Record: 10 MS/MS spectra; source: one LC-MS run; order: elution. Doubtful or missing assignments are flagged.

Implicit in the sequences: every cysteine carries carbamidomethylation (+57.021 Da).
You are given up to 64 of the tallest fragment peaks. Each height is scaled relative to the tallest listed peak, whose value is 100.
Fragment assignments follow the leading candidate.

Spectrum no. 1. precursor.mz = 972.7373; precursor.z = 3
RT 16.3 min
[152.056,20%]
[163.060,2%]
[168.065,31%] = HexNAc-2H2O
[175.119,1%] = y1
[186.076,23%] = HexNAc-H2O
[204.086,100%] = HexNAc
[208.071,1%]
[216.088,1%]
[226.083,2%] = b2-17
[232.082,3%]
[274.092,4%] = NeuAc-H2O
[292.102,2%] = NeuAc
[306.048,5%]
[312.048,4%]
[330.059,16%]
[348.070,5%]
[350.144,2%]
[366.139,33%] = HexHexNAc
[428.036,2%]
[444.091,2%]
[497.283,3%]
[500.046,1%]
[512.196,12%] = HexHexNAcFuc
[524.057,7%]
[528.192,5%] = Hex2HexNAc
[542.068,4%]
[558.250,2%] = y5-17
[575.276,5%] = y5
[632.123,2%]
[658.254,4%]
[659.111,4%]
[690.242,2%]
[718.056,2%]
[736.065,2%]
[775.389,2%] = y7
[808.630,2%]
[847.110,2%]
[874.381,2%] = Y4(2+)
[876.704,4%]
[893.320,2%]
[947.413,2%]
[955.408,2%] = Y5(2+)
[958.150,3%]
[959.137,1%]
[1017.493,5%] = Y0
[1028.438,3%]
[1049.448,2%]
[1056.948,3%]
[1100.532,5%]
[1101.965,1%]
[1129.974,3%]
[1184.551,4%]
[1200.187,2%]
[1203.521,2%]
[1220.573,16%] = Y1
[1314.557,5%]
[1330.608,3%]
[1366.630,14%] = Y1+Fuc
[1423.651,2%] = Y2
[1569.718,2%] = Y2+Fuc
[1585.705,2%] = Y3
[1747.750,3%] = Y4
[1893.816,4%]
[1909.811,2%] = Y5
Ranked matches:
  N[+1897.6821]QSLPSSER at M+1 90%
Modifications: an N-glycan of composition HexNAc4Hex4Fuc1NeuAc1 on N1
Elemental formula: C113H187N19O69

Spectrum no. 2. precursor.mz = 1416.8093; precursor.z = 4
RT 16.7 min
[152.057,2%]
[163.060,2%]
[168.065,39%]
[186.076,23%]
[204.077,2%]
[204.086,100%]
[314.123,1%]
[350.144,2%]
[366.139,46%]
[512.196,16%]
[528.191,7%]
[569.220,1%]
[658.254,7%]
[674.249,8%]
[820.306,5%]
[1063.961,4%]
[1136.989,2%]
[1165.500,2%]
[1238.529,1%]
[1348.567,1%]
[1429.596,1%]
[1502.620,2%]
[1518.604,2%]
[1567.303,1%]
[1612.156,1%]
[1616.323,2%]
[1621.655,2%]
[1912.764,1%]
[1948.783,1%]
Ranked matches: no peptide assigned

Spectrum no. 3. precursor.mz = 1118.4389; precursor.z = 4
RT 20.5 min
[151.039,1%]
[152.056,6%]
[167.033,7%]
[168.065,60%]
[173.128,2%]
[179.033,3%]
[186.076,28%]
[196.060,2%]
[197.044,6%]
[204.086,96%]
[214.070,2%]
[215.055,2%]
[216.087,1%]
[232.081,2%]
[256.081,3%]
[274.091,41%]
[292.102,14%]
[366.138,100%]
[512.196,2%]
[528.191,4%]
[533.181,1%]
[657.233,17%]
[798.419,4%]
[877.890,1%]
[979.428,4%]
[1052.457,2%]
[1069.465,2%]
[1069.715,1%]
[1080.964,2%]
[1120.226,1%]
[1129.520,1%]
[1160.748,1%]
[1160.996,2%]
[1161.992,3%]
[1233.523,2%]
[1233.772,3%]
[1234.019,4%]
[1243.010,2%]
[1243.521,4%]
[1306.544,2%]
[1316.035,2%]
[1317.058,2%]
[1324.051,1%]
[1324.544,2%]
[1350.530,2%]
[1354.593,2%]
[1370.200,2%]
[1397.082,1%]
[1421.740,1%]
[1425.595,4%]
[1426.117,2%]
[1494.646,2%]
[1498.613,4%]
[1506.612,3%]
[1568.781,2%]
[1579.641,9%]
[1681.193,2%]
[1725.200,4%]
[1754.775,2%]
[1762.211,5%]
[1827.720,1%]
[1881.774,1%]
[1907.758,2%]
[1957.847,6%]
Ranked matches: unknown

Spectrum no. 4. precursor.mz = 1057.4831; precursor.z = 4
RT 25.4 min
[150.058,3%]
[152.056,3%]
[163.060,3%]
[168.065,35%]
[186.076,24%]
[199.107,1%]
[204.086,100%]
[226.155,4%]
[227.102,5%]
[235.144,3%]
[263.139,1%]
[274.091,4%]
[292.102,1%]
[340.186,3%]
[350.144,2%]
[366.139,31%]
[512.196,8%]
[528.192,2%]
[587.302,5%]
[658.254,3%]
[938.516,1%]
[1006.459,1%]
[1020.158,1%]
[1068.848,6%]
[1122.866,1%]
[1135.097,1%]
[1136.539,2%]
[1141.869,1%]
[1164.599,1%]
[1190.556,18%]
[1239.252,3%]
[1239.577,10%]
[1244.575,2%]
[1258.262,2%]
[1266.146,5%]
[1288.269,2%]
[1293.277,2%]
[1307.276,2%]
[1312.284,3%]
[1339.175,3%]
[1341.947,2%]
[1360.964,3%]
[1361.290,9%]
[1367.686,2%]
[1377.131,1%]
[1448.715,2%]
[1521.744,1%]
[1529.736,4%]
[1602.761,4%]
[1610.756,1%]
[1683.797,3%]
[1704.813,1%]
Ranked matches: no confident match

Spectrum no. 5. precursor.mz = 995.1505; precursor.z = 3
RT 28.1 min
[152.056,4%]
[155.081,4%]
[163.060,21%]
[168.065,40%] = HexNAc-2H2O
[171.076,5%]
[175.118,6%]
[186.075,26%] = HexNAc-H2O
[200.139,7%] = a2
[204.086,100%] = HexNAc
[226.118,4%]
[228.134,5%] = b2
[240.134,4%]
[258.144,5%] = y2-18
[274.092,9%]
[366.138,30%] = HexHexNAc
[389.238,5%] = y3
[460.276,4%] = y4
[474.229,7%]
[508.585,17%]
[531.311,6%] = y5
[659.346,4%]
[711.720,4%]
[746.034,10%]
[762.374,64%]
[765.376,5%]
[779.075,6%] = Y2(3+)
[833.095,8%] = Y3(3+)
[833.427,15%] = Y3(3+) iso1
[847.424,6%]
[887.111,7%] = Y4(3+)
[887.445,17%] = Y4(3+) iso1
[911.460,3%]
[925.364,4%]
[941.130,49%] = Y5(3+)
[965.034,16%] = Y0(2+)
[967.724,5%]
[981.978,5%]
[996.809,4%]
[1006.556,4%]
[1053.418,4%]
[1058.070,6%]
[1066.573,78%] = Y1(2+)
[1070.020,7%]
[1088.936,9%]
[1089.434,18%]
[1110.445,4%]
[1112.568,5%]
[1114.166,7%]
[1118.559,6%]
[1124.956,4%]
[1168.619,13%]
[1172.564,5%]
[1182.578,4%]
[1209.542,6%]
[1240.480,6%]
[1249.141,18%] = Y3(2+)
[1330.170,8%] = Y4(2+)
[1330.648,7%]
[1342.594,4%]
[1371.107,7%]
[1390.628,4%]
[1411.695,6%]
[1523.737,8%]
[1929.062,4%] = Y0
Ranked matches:
  NLEKNSTKQEILAALEK with an N-glycan of about 1054 Da, composition not settled 90%

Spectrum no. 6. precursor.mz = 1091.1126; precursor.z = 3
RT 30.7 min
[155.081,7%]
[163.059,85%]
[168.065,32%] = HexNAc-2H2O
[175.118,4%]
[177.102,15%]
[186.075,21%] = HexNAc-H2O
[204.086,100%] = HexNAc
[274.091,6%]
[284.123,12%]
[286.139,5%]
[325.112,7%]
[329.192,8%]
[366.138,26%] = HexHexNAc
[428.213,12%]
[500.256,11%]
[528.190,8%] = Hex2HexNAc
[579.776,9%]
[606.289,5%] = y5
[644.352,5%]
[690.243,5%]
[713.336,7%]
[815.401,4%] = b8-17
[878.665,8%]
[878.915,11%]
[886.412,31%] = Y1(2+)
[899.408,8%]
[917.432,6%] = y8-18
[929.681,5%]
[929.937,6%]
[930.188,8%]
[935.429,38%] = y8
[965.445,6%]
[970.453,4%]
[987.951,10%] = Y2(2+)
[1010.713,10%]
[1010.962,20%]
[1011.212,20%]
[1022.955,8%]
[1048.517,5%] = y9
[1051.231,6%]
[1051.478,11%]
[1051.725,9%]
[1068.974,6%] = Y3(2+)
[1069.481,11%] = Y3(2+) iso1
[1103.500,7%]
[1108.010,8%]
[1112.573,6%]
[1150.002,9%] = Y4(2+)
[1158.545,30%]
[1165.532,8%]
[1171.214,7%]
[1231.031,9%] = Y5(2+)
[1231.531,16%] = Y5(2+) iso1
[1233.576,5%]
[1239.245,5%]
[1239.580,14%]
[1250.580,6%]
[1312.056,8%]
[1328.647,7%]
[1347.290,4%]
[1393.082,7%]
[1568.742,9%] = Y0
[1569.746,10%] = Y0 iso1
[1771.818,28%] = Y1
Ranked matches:
  AFN[+1702.5813]STLPTMAQMEK 90%
Modifications: an N-glycan of composition HexNAc2Hex8 on N3
Elemental formula: C131H215N19O72S2

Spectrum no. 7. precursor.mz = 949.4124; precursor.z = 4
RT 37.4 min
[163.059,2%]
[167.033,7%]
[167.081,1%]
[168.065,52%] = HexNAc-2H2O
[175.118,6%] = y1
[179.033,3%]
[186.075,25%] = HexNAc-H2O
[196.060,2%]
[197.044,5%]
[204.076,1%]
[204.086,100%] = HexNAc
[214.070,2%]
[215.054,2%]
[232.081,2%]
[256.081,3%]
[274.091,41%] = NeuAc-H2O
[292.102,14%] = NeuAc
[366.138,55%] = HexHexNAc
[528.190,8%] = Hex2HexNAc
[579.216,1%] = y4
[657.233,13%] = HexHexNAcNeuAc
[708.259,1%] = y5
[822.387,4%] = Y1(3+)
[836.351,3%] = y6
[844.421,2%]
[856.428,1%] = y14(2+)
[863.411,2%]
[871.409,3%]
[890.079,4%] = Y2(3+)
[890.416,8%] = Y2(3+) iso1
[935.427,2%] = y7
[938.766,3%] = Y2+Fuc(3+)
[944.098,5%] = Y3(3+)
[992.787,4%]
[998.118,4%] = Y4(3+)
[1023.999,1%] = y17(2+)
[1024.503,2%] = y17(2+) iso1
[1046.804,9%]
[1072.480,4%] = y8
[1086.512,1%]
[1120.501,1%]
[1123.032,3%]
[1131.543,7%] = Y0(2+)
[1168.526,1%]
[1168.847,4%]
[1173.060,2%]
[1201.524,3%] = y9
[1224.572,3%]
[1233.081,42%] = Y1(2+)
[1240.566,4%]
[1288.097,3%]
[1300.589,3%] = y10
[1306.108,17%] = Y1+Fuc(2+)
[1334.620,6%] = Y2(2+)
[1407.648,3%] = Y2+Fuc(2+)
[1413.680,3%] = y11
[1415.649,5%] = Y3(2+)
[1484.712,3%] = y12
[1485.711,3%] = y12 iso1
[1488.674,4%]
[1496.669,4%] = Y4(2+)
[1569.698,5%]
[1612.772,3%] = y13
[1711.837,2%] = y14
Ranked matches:
  TN[+1532.5499]STFVQALVEHVKEECDR 90%
Modifications: an N-glycan of composition HexNAc3Hex3Fuc1NeuAc1 on N2
Elemental formula: C154H248N32O76S

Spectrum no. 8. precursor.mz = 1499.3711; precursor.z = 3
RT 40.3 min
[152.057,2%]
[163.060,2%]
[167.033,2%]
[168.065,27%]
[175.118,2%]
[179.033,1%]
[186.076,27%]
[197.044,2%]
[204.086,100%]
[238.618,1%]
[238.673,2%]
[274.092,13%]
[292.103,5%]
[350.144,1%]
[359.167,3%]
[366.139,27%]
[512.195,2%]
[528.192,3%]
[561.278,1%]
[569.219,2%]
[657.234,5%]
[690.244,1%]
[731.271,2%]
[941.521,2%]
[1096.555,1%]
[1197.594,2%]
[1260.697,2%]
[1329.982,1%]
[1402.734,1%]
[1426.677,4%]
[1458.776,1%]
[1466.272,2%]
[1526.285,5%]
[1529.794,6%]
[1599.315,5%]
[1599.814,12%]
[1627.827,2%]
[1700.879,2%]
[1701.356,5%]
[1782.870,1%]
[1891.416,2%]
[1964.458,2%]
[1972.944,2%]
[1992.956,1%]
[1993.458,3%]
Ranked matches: unassigned

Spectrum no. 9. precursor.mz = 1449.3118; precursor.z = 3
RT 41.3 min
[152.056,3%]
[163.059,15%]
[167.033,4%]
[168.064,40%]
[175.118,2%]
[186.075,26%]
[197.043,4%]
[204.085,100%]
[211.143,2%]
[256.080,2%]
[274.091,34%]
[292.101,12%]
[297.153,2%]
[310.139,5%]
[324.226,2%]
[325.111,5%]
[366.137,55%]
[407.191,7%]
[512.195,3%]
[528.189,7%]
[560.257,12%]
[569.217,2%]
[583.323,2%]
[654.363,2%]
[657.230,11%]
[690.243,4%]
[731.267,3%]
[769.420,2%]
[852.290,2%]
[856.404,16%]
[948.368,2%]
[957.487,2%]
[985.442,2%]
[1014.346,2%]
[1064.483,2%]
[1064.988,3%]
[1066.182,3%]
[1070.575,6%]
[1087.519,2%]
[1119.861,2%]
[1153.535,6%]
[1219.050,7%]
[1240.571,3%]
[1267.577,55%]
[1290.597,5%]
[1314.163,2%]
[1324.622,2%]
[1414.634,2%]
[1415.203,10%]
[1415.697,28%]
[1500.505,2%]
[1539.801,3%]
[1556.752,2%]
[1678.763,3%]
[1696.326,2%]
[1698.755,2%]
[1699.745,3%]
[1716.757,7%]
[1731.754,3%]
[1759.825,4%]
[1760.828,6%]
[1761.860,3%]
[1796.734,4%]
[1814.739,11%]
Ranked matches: no peptide assigned

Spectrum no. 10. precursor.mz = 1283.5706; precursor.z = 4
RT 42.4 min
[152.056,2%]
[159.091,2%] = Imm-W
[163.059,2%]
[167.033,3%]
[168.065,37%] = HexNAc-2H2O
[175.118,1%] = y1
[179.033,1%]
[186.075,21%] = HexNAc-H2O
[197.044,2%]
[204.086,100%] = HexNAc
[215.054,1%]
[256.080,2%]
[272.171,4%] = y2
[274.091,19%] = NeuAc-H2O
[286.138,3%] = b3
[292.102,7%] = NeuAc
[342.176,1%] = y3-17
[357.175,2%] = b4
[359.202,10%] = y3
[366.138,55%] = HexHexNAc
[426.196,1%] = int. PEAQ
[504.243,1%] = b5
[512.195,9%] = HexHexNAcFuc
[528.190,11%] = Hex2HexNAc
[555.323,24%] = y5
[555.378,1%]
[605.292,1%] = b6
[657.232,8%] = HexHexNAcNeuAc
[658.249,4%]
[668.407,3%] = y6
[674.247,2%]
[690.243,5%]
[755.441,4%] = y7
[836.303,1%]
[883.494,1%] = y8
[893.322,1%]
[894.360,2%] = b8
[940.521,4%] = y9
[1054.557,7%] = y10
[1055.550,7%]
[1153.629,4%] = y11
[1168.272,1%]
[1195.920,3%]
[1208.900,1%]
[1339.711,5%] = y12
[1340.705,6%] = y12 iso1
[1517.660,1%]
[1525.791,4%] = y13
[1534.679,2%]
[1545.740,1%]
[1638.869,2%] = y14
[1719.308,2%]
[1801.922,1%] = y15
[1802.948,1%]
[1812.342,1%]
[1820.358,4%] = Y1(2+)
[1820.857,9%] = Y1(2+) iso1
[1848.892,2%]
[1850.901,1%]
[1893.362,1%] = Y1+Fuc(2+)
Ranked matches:
  DAVAFTCEPEAQN[+1694.6027]TTYLWWVNGQSLPVSPR 90%
Modifications: an N-glycan of composition HexNAc3Hex4Fuc1NeuAc1 on N13
Elemental formula: C219H332N44O95S

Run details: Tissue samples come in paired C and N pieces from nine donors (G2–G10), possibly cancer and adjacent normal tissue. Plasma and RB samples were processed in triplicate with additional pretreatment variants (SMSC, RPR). Proteins were proteolysed with trypsin. Fragmentation: HCD.